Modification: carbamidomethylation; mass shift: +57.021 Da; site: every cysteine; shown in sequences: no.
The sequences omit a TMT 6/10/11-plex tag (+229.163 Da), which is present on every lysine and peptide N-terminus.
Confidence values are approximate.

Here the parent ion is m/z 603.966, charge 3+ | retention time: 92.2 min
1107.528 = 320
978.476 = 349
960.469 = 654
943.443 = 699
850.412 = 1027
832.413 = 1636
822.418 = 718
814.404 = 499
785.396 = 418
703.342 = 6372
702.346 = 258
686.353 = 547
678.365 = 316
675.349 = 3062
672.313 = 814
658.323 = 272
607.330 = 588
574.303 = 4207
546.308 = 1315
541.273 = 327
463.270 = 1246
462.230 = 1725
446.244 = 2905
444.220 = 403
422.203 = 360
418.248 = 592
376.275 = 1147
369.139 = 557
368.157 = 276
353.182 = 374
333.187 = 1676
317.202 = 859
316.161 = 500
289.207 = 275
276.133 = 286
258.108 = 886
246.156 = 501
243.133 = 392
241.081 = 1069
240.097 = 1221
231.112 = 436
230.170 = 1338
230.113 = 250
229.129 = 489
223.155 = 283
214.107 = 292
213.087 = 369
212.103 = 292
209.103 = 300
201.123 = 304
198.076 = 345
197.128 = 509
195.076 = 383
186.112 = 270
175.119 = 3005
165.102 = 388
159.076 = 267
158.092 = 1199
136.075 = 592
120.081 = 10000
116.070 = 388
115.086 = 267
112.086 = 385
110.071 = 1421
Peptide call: SEQEFQEQLESAR (prob. 99%)
PTMs: only the fixed ones
Calculated mass: 1808.8744 Da
Share of listed intensity explained: 76%
Backbone bonds with an ion: 10 of 12
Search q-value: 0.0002
Protein's organism: Homo sapiens
Neutral mass: 1808.876 Da
Peak assignments: 175.119 [y1]; 246.156 [y2]; 333.187 [y3]; 462.230 [y4]; 832.413 [y7]; 960.469 [y8]; 317.202 [b1]; 446.244 [b2]; 574.303 [b3]; 703.342 [b4]; 850.412 [b5]; 978.476 [b6]; 158.092 [y1-17]; 229.129 [y2-17]; 316.161 [y3-17]; 444.220 [y4-18]; 814.404 [y7-18]; 943.443 [y8-17]; 289.207 [a1]; 418.248 [a2]; 546.308 [a3]; 675.349 [a4]; 822.418 [a5]; 159.076 [internal SA]; 230.113 [internal EQ-28]; 240.097 [internal EQ-18]; 243.133 [internal LE]; 258.108 [internal EQ]; 276.133 [internal FQ]; 112.086 [immonium R-17]; 120.081 [immonium F]; 230.170 [whole tag]

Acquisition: The sample was prepared from Homo sapiens. Recorded for this sample: strain: MIA PaCa-2; material: cells. Digestion: trypsin. The mass spectrometer used for acquisition was Q Exactive.